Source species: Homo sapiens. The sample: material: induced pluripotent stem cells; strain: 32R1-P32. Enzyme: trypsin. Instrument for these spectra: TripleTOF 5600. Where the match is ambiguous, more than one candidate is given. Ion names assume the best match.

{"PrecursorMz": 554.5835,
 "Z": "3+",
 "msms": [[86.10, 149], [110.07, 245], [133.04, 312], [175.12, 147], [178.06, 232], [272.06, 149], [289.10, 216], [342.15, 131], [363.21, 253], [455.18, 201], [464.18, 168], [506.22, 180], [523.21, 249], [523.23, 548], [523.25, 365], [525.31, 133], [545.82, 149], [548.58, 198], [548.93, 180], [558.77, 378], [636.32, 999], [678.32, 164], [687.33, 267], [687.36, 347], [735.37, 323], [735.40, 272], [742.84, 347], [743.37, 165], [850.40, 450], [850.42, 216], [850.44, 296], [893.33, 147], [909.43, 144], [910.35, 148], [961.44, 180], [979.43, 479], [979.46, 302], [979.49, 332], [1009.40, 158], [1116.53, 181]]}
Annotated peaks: 363.21: y3+ +TSR; 523.23: y4+ +C(cam); 636.32: y5+ +I; 735.37: y6+ +V; 850.42: y7+ +D; 979.46: y8+ +E; 1116.53: y9+ +H; 558.77: y9++; 687.33: y12++ +GSL; 289.10: b2+ +C(cam)Q; 342.15: b6++; 464.18: b8++ +ED; 961.44: y8-H2O+; 678.32: y12-H2O++; 742.84: y13-NH3++; 910.35: b8-NH3+; 455.18: b8-H2O++; 1009.40: b9-NH3+; 133.04: a1+; 548.58: prec-H2O+++; 86.10: Imm-L/I; 110.07: Imm-H
Candidate peptides:
#1 C(cam)QGSLHEDVIC(cam)TSR | 0.99
Modified residues: carbamidomethylation on C1 and carbamidomethylation on C11; Formula: C65H108N22O25S2; Theoretical neutral mass: 1660.7297 Da; Mass error: -0.6 ppm; Matched intensity: 58%; Bonds covered: 8 of 13; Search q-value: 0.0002; Protein's organism: Homo sapiens; Residues whose order the peaks leave open: C1-Q2, G3-L5, T12-R14